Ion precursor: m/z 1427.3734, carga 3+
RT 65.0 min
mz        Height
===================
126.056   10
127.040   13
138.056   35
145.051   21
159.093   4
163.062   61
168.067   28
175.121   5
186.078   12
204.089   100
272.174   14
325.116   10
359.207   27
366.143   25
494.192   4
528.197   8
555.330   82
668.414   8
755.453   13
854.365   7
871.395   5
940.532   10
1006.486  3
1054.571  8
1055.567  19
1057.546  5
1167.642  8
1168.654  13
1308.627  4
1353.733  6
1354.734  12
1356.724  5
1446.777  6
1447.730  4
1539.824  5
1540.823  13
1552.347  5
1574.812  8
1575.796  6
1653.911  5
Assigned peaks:
175.121,y1
272.174,y2
359.207,y3
555.330,y5
668.414,y6
755.453,y7
940.532,y9
1054.571,y10
1167.642,y11
1353.733,y12
1539.824,y13
494.192,internal-SENY
159.093,immonium W
Candidate: (ac)-PRENKDVLNFTC(cam)EPKSENYTYIWWLNGQSLPVSPR
Probability correct: 0.90
Alternatives: n/a
Elemental formula: C193H287N51O58S; Precursor error: +4.4 ppm

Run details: Species sampled: Homo sapiens. The technique used to fragment the peptides was HCD.